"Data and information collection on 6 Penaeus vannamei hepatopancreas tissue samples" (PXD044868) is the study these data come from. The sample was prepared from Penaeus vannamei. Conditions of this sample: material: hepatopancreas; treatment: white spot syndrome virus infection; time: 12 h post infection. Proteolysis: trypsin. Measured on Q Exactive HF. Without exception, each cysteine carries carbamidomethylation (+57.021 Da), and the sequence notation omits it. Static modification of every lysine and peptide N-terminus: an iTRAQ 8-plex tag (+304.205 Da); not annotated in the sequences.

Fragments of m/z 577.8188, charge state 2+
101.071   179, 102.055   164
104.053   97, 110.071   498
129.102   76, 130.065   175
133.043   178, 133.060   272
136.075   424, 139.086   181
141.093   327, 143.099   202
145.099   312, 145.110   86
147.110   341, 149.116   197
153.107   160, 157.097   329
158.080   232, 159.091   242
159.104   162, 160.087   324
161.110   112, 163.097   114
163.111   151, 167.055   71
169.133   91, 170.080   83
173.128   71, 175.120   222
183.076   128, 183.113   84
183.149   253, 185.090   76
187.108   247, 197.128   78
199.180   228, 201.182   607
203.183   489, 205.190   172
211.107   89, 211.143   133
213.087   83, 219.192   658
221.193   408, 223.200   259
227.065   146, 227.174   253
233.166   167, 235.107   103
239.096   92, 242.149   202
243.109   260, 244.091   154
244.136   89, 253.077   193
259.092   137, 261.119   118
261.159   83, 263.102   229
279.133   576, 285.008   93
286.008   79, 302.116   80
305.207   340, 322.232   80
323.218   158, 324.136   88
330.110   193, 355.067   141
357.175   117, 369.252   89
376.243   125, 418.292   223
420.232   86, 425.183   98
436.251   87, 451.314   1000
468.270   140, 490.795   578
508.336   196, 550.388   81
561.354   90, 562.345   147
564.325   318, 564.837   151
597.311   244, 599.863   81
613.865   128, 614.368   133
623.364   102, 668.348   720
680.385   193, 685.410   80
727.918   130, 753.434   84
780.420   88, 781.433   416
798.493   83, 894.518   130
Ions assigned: 133.060 y1, 261.119 y2, 468.270 b1, 597.311 b2, 668.348 b3, 781.433 b4, 894.518 b5, 243.109 y2-H2O, 244.091 y2-NH3, 357.175 y3-NH3, 753.434 a4, 101.071 imm(Q), 102.055 imm(E), 136.075 imm(Y), 305.207 intact tag
Proposed peptide: YEAILQN
Est. probability: 80%